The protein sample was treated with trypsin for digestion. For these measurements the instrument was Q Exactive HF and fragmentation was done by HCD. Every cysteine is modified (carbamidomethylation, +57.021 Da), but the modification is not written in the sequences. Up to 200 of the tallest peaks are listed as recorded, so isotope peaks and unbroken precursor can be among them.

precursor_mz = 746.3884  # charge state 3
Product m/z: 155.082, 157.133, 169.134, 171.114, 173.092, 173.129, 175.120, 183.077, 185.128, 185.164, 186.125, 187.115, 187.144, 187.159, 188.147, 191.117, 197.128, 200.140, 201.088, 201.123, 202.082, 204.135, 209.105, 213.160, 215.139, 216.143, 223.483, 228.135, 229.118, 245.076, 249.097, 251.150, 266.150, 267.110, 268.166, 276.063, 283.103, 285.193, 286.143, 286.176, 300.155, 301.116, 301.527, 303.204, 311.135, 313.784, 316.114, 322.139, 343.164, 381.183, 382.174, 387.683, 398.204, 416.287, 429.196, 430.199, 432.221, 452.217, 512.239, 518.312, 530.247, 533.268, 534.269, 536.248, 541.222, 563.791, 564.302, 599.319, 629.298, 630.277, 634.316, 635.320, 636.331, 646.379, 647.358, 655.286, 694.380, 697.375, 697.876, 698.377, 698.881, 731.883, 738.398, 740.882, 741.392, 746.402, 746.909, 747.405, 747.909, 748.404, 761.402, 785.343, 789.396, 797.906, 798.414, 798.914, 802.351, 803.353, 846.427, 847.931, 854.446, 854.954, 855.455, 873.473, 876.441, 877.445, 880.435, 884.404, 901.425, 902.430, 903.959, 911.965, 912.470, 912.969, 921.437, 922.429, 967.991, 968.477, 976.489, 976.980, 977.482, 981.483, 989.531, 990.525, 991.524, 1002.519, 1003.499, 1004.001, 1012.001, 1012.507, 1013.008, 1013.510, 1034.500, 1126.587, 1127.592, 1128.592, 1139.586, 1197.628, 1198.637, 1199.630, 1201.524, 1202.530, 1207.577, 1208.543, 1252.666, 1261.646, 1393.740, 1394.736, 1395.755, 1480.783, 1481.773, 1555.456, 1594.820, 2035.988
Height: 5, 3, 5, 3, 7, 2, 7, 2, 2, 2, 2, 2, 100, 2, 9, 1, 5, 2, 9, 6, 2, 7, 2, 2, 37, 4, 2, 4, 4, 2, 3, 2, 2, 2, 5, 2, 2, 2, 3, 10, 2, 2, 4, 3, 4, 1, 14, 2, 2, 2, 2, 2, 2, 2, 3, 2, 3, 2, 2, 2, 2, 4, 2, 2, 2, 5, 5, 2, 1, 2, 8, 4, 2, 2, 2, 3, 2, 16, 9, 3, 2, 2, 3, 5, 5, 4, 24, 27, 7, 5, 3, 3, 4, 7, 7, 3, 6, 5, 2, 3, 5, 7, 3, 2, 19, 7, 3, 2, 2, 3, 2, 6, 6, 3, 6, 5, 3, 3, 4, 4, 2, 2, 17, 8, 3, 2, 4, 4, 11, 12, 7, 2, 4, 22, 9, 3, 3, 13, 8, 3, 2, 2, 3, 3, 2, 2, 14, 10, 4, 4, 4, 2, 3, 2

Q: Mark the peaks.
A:
- 175.120: y1
- 432.221: y4
- 533.268: y5
- 634.316: y6
- 876.441: y8
- 989.531: y9
- 1126.587: y10
- 563.791: y10++
- 1197.628: y11
- 599.319: y11++
- 1393.740: y13
- 697.375: y13++
- 1480.783: y14
- 740.882: y14++
- 1594.820: y15
- 797.906: y15++
- 854.446: y16++
- 911.965: y17++
- 976.489: y18++
- 1012.001: y19++
- 215.139: b2
- 286.176: b3
- 530.247: b5
- 731.883: y14-H2O++
- 789.396: y15-NH3++
- 967.991: y18-NH3++
- 1003.499: y19-NH3++
- 197.128: b2-H2O
- 268.166: b3-H2O
- 512.239: b5-H2O
- 187.144: a2
- 157.133: int. LA-CO
- 171.114: int. VA
- 173.092: int. AE-CO
- 183.077: int. AE-H2O
- 185.128: int. LA
- 200.140: int. LN-CO
- 201.088: int. AE
- 201.123: int. DL-CO
- 202.082: int. NS
- 209.105: int. AH
- 228.135: int. LN
- 229.118: int. DL
- 245.076: int. ED
- 251.150: int. HL
- 316.114: int. AED
- 398.204: int. NSPV
- 429.196: int. LAED
- 518.312: int. PVAHL
- 188.147: a2 isotope
- 216.143: b2 isotope
- 534.269: y5 isotope
- 635.320: y6 isotope
- 697.876: y13++ isotope
- 698.377: y13++ 2nd isotope
- 698.881: y13++ 3rd isotope
- 798.414: y15++ isotope
- 798.914: y15++ 2nd isotope
- 854.954: y16++ isotope
- 855.455: y16++ 2nd isotope
- 877.445: y8 isotope
- 912.470: y17++ isotope
- 912.969: y17++ 2nd isotope
- 990.525: y9 isotope
- 991.524: y9 2nd isotope
- 1004.001: y19-NH3++ isotope
- 1012.507: y19++ isotope
- 1013.008: y19++ 2nd isotope
- 1013.510: y19++ 3rd isotope
- 1127.592: y10 isotope
- 1128.592: y10 2nd isotope
- 1198.637: y11 isotope
- 1199.630: y11 2nd isotope
- 1394.736: y13 isotope

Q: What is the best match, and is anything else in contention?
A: TLAEDLNSPVAHLELTTGAER (almost certain, 99%)